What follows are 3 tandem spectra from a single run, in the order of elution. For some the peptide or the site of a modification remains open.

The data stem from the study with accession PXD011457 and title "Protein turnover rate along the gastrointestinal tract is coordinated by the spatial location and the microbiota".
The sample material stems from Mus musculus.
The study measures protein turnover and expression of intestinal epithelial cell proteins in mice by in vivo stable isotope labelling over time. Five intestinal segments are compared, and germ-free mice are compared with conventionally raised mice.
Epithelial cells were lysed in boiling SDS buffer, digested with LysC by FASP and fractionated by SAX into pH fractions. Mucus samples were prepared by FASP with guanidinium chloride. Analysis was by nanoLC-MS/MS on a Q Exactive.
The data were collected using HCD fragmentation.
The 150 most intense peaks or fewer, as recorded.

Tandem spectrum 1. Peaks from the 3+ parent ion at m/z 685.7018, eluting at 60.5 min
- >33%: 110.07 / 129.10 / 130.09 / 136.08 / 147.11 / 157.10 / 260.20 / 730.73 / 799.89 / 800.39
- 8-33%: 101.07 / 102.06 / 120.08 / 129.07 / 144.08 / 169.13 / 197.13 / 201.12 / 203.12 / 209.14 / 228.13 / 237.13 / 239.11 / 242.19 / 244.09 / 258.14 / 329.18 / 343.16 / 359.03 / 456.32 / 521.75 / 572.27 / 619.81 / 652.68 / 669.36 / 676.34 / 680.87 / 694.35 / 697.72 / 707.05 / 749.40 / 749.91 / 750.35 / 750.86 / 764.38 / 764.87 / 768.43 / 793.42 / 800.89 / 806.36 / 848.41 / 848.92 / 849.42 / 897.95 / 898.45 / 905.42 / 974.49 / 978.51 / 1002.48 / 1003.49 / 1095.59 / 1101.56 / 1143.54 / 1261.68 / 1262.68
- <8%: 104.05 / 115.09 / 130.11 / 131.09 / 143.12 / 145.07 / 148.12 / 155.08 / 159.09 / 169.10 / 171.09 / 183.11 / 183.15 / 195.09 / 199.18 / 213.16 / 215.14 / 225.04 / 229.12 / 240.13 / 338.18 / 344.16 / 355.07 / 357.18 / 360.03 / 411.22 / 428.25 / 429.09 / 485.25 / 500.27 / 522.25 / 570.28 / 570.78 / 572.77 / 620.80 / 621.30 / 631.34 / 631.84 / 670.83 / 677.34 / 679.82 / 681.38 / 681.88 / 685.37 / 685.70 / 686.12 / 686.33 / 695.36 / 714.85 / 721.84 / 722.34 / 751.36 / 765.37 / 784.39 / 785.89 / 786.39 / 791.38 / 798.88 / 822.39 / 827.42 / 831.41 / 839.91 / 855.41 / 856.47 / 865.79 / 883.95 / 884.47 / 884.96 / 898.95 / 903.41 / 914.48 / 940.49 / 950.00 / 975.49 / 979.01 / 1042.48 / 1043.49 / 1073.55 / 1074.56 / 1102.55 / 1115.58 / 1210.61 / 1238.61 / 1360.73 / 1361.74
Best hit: VGADLTHVFC[Carbamidomethyl]AREAAPVIK as its M+1 isotope, 99%
Mods: carbamidomethylation on C10; Molecular formula: C91H148N26O26S; Explained intensity: 62%; From protein: ATP-dependent (S)-NAD(P)H-hydrate dehydratase (Naxd, Q9CZ42)
Assignments: 101.07 internal-GA-CO | 102.06 Imm-E | 110.07 Imm-H | 120.08 Imm-F | 129.07 internal-GA | 129.10 a(2) | 130.09 y(1)-NH3 | 130.11 a(2) isotope | 131.09 y(1)-NH3 isotope | 147.11 y(1) | 148.12 y(1) isotope | 157.10 b(2) | 169.10 internal-AP | 169.13 internal-PV-CO | 197.13 internal-PV | 201.12 internal-DL-CO | 209.14 internal-HV-CO | 213.16 internal-VI | 215.14 internal-LT | 228.13 b(3) | 229.12 internal-DL | 237.13 internal-HV | 239.11 internal-TH | 240.13 internal-AAP | 242.19 y(2)-H2O | 244.09 internal-GAD | 260.20 y(2) | 338.18 internal-THV | 343.16 b(4) | 344.16 b(4) isotope | 357.18 internal-GADL | 456.32 y(4) | 485.25 internal-THVF | 631.34 y(11)++ | 631.84 y(11)++ isotope | 676.34 b(7)-H2O | 677.34 b(7)-H2O isotope | 680.87 y(12)++ | 681.38 y(12)++ isotope | 681.88 y(12)++ 2nd isotope | 685.37 precursor+++ | 685.70 precursor+++ isotope | 694.35 b(7) | 695.36 b(7) isotope | 749.40 y(13)++ | 749.91 y(13)++ isotope | 764.38 b(14)++ | 764.87 b(14)++ isotope | 765.37 b(14)++ 2nd isotope | 791.38 b(15)-NH3++ | 793.42 b(8) | 799.89 b(15)++ | 800.39 b(15)++ isotope | 800.89 b(15)++ 2nd isotope | 839.91 b(16)-NH3++ | 848.41 b(16)++ | 848.92 b(16)++ isotope | 849.42 b(16)++ 2nd isotope | 856.47 y(15)++ | 897.95 b(17)++ | 898.45 b(17)++ isotope | 940.49 b(9) | 1261.68 y(11) | 1262.68 y(11) isotope | 1360.73 y(12) | 1361.74 y(12) isotope

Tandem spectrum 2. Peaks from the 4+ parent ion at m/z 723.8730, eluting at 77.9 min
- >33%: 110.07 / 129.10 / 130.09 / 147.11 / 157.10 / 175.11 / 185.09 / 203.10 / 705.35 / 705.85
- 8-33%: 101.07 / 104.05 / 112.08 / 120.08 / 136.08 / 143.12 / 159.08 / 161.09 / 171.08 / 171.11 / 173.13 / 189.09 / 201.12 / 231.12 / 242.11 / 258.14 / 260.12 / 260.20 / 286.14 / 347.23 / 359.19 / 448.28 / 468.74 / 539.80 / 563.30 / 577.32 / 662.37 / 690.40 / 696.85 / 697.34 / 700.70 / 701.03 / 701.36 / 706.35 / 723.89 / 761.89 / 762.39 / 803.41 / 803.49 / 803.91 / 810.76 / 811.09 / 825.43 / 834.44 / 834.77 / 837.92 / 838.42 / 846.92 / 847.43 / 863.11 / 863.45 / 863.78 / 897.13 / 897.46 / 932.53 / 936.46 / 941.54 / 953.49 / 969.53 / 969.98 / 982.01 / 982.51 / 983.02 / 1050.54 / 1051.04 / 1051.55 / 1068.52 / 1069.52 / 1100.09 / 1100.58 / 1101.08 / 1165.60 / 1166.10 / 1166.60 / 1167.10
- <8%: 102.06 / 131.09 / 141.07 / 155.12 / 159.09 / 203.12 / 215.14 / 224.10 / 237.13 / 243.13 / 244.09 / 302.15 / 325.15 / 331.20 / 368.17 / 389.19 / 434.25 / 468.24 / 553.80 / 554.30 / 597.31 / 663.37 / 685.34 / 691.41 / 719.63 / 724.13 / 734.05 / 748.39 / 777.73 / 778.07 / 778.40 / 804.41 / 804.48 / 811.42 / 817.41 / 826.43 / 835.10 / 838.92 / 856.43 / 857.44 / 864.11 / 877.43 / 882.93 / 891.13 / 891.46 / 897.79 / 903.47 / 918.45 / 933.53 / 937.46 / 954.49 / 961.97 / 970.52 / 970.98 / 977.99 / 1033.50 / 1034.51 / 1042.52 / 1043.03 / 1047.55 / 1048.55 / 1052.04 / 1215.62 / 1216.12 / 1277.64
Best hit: TTTSAVMVHC[Carbamidomethyl]LRQKTEDELLETSLK as its M+2 isotope, 99%
Mods: carbamidomethylation on C10; Molecular formula: C121H208N34O43S2; Explained intensity: 46%; From protein: Carboxylesterase 1D (Ces1d, Q8VCT4)
Assignments: 101.07 Imm-Q | 102.06 Imm-E | 104.05 Imm-M | 110.07 Imm-H | 129.10 y(1)-H2O | 130.09 y(1)-NH3 | 131.09 y(1)-NH3 isotope | 147.11 y(1) | 175.11 a(2) | 185.09 b(2)-H2O | 203.10 b(2) | 242.11 internal-TSA-H2O | 258.14 internal-SAV | 260.12 internal-TSA | 260.20 y(2) | 286.14 b(3)-H2O | 302.15 internal-AVM | 347.23 y(3) | 359.19 internal-KTE | 368.17 internal-MVH | 389.19 internal-SAVM | 448.28 y(4) | 577.32 y(5) | 690.40 y(6) | 691.41 y(6) isotope | 700.70 y(17)+++ | 701.03 y(17)+++ isotope | 701.36 y(17)+++ 2nd isotope | 803.49 y(7) | 804.48 y(7) isotope | 863.11 y(22)+++ | 863.45 y(22)+++ isotope | 863.78 y(22)+++ 2nd isotope | 864.11 y(22)+++ 3rd isotope | 932.53 y(8) | 933.53 y(8) isotope | 982.01 y(16)++ | 982.51 y(16)++ isotope | 983.02 y(16)++ 2nd isotope | 1047.55 y(9) | 1048.55 y(9) isotope | 1050.54 y(17)++ | 1051.04 y(17)++ isotope | 1051.55 y(17)++ 2nd isotope | 1052.04 y(17)++ 3rd isotope | 1165.60 y(19)++ | 1166.10 y(19)++ isotope | 1166.60 y(19)++ 2nd isotope | 1167.10 y(19)++ 3rd isotope | 1277.64 y(11)

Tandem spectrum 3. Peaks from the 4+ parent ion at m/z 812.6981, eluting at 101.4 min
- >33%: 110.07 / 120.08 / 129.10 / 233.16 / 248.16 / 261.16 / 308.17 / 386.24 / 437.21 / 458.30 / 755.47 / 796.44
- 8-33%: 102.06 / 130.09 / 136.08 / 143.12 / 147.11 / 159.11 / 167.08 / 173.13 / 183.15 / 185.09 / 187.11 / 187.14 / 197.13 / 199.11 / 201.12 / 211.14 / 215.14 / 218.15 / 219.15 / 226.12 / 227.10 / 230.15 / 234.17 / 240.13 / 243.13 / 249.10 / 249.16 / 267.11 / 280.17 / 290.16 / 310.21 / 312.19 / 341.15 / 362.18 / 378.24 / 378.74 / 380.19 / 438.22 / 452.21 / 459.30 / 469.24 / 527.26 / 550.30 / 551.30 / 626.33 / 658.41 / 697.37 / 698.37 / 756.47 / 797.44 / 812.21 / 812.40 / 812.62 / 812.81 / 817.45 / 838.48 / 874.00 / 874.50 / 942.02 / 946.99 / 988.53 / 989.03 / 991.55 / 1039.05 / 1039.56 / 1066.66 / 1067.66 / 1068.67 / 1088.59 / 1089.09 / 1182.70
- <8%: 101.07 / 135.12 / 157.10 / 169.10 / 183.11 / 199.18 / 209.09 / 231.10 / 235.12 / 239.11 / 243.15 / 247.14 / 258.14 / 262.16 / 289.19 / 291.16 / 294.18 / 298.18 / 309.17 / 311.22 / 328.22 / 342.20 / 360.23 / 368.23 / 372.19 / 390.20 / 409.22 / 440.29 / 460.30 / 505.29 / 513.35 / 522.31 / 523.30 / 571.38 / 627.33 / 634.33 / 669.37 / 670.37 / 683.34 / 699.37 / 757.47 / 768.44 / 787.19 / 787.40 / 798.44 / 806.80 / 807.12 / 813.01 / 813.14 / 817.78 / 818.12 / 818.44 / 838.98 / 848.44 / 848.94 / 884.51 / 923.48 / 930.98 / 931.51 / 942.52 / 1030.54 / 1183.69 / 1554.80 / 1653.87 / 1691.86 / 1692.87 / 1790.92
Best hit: GIHELFVPENKVDQ[Deamidated]IRAEAETLPSLPITK as its M+2 isotope, 45% or GIHELFVPENKVDQIRAEAETLPSLPITK as its M+3 isotope, 40%
The 1 Da shift has two readings: isotope or deamidation.
From protein: Bifunctional 3'-phosphoadenosine 5'-phosphosulfate synthase 2 (Papss2, O88428)
Assignments, assuming the first: 102.06 Imm-E | 110.07 Imm-H | 120.08 Imm-F | 129.10 y(1)-H2O | 130.09 y(1)-NH3 | 143.12 a(2) | 147.11 y(1) | 157.10 internal-PS-CO | 167.08 internal-PS-H2O | 173.13 internal-SL-CO | 183.11 internal-SL-H2O | 183.15 internal-LP-CO | 185.09 internal-PS | 187.14 internal-TL-CO | 197.13 internal-VP | 199.11 internal-PE-CO | 201.12 internal-SL | 209.09 internal-PE-H2O | 211.14 internal-LP | 215.14 internal-TL | 219.15 internal-FV-CO | 227.10 internal-PE | 230.15 y(2)-H2O | 231.10 internal-ET | 233.16 internal-LF-CO | 234.17 internal-LF-CO isotope | 239.11 internal-HE-CO | 243.13 internal-EL | 243.15 internal-NK | 247.14 internal-FV | 248.16 y(2) | 249.10 internal-HE-H2O | 249.16 y(2) isotope | 261.16 internal-LF | 262.16 internal-LF isotope | 267.11 internal-HE | 280.17 internal-LPS-H2O | 290.16 b(3)-H2O | 291.16 b(3)-H2O isotope | 294.18 internal-TLP-H2O | 298.18 internal-LPS | 308.17 b(3) | 309.17 b(3) isotope | 312.19 internal-TLP | 341.15 internal-PEN | 360.23 internal-LFV | 362.18 internal-IHE-H2O | 372.19 internal-ENK | 378.24 y(7)++ | 378.74 y(7)++ isotope | 380.19 internal-IHE | 390.20 internal-ELF | 409.22 a(4) | 437.21 b(4) | 438.22 b(4) isotope | 440.29 y(4)-H2O | 458.30 y(4) | 459.30 y(4) isotope | 460.30 y(4) 2nd isotope | 469.24 internal-PENK | 522.31 a(5) | 527.26 internal-HELF | 550.30 b(5) | 551.30 b(5) isotope | 571.38 y(5) | 626.33 b(16)+++ | 658.41 y(6) | 669.37 a(6) | 670.37 a(6) isotope | 683.34 internal-PENKVD | 697.37 b(6) | 698.37 b(6) isotope | 699.37 b(6) 2nd isotope | 755.47 y(7) | 756.47 y(7) isotope | 757.47 y(7) 2nd isotope | 768.44 a(7) | 796.44 b(7) | 797.44 b(7) isotope | 798.44 b(7) 2nd isotope | 817.45 y(22)+++ | 817.78 y(22)+++ isotope | 818.12 y(22)+++ 2nd isotope | 942.02 y(17)++ | 942.52 y(17)++ isotope